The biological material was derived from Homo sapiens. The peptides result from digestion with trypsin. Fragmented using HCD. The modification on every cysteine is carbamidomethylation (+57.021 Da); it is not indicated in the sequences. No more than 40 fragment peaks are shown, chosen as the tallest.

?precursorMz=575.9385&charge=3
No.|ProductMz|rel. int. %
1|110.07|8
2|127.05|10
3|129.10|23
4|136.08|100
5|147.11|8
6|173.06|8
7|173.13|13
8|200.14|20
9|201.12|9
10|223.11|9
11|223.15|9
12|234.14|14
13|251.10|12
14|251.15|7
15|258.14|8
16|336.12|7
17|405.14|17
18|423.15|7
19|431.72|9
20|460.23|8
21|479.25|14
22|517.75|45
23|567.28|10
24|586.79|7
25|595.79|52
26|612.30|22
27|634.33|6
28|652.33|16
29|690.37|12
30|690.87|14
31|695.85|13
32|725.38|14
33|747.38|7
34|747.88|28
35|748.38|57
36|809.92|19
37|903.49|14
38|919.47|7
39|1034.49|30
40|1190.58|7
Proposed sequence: GDYSIGVN(+0.98)GHLSGAYSK (0.99)
Mods: deamidation on N8; Formula: C75H112N20O27; Mass error: -4.0 ppm; Intensity explained: 71%; Protein's organism: Homo sapiens; Observed mass: 1724.794 Da; Stretches of unproven order: G1-D2, S12-Y15
Explained peaks: 110.07 imm H, 129.10 y1-H2O, 136.08 imm Y, 147.11 y1, 173.06 b2, 173.13 int SI-CO, 201.12 int SI, 223.11 int YS-CO, 223.15 int HL-CO, 234.14 y2, 251.10 int YS, 251.15 int HL, 258.14 int SIG, 336.12 b3, 405.14 b4-H2O, 423.15 b4, 431.72 y8++, 460.23 y9++, 517.75 y10++, 567.28 y11++, 586.79 y12-H2O++, 595.79 y12++, 612.30 y6, 652.33 y13++, 695.85 y14++, 725.38 y7, 919.47 y9, 1034.49 y10, 1190.58 y12